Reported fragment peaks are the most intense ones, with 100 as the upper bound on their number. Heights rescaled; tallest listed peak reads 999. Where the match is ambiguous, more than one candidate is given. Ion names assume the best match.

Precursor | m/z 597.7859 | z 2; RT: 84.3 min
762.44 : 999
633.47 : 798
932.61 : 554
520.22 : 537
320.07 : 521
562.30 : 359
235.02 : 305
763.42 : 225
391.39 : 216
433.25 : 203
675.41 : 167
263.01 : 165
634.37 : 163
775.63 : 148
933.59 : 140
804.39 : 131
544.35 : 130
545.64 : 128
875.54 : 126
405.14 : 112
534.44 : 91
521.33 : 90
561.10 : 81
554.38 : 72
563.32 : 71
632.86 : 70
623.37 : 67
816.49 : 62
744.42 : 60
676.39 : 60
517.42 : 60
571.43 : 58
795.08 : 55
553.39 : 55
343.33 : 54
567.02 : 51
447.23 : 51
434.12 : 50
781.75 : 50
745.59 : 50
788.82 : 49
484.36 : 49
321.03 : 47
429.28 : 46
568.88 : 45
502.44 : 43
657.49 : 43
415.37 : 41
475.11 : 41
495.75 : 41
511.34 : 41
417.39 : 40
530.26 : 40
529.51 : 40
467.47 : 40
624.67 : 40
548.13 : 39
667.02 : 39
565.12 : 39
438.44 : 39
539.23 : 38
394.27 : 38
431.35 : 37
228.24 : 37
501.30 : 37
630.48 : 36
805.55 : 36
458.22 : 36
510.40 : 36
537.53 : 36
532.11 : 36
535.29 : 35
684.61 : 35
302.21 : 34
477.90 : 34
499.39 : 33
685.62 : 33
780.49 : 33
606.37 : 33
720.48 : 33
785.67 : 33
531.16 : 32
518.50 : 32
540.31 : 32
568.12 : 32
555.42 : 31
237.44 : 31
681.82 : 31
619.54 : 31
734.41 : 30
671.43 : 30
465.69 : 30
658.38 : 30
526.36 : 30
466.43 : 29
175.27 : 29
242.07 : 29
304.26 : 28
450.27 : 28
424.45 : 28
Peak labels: 175.27 -> y1 | 304.26 -> y2 | 391.39 -> y3 | 520.22 -> y4 | 633.47 -> y5 | 762.44 -> y6 | 875.54 -> y7 | 932.61 -> y8 | 263.01 -> b2 | 320.07 -> b3 | 433.25 -> b4 | 562.30 -> b5 | 675.41 -> b6 | 804.39 -> b7 | 744.42 -> y6-H2O | 302.21 -> b3-H2O | 544.35 -> b5-H2O | 235.02 -> a2 | 405.14 -> a4 | 434.12 -> b4 13C | 521.33 -> y4 13C | 563.32 -> b5 13C | 634.37 -> y5 13C | 676.39 -> b6 13C | 763.42 -> y6 13C | 805.55 -> b7 13C | 933.59 -> y8 13C
Peptide: DFGLELESER
Confidence in the match: 0.99
Competing matches: none
Formula: C51H79N13O20; Precursor mass error: +0.7 ppm; Intensity explained: 66%; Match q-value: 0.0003; Residues the ladder does not order: D1-F2

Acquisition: The study covers Triticum aestivum and [Pennisetum] glaucum subsp. monodii. Comparative physiological and proteomic study of drought stress responses in drought-tolerant and susceptible genotypes of pearl millet (843-22B, ICTP8203) and wheat (White Fife, TRI 5630). Roots, leaves and seeds were collected from well-watered control and drought-stressed plants with four biological replicates per condition to define stay-green and senescence proteome signatures. Recorded for this sample: extract: total protein, SDS-PAGE pre-fractionated, in-gel tryptic digest. The sample was digested using trypsin. Spectra were recorded on LTQ Orbitrap Elite using CID fragmentation. Low-resolution MS/MS; allow 0.5 m/z on fragment masses.